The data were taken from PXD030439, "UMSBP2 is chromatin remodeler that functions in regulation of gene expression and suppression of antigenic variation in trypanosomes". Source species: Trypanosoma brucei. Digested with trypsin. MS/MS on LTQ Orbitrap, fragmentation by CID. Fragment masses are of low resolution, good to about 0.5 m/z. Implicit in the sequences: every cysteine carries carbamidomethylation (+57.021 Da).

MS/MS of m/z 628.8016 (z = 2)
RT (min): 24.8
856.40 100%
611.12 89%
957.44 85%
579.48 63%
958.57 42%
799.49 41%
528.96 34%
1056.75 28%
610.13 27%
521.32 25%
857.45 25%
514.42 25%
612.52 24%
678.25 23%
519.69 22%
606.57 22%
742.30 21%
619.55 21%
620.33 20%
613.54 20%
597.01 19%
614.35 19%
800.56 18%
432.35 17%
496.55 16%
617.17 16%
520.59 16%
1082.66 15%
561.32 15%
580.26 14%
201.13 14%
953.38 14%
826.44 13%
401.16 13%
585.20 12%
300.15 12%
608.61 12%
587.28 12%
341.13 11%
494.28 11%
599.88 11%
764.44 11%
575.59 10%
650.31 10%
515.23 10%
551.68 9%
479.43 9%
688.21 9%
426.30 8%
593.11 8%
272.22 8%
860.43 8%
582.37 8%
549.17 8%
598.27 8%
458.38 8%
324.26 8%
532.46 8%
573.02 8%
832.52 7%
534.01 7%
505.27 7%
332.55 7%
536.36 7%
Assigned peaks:
432.35 y3 +QER
579.48 y4 +F
742.30 y5 +Y
799.49 y6 +G
856.40 y7 +G
957.44 y8 +T
479.43 y8^2
1056.75 y9 +V
528.96 y9^2
201.13 b2 +AE
300.15 b3 +V
401.16 b4 +T
458.38 b5 +G
678.25 b7 +GY
953.38 b9 +FQ
1082.66 b10 +E
561.32 y4-18
272.22 a3
800.56 y6 M+1
857.45 y7 M+1
958.57 y8 M+1
Peptide candidates:
1. AEVTGGYFQER [near certain, 99%]
Modifications: none
Monoisotopic mass: 1255.5833 Da
Mass error: +4.2 ppm
Matched intensity: 48%
From protein: Kinesin-like protein (Tb08.26A17.630, Q57XC6)
Residues: 411-421
Order taken from the database: A1-E2